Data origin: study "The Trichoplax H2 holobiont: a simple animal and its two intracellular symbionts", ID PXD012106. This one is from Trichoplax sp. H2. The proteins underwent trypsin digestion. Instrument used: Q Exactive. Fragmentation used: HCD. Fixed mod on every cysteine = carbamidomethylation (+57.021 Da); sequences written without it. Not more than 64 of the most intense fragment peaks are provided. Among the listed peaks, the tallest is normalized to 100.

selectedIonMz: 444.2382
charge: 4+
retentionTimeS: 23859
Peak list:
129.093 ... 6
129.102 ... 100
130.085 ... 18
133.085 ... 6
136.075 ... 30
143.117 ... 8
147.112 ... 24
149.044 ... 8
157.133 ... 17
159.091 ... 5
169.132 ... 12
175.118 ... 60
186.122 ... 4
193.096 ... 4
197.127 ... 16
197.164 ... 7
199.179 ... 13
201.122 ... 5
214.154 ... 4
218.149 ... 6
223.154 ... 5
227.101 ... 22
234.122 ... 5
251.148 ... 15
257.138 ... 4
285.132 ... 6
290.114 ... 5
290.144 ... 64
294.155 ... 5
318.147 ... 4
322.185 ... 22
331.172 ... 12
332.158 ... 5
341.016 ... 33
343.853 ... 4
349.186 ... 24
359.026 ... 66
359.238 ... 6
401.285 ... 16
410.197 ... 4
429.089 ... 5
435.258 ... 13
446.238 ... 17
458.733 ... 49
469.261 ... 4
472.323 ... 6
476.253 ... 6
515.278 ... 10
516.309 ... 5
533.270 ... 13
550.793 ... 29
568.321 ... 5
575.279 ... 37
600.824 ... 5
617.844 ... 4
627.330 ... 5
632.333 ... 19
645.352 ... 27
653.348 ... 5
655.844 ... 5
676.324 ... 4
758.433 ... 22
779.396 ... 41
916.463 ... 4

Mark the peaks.
175.118 -> y1, 290.144 -> y2, 533.270 -> y4, 632.333 -> y5, 779.396 -> y6, 916.463 -> y7, 458.733 -> y7(2+), 515.278 -> y8(2+), 343.853 -> y8(3+), 550.793 -> y9(2+), 186.122 -> b2, 349.186 -> b3, 446.238 -> b4, 575.279 -> b5, 655.844 -> y11-H2O(2+), 331.172 -> b3-H2O, 332.158 -> b3-NH3, 223.154 -> int LH-CO, 227.101 -> int PE, 251.148 -> int LH, 257.138 -> int HF-CO, 285.132 -> int HF, 322.185 -> int ALH, 136.075 -> immonium Y

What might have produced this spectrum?
KGYPEVALHFVKDDR
ID confidence: confident, 99%

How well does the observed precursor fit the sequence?
A theoretical m/z of 444.2375 puts the error at +1.5 ppm.

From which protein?
Coatomer subunit alpha (TRIADDRAFT_24616, B3RTT6, Trichoplax adhaerens), residues 634 to 648.

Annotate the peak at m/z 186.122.
It is b2 at m/z 186.122: the first 2 residues (KG), charge 1+.

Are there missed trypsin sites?
2, after K1 and K12.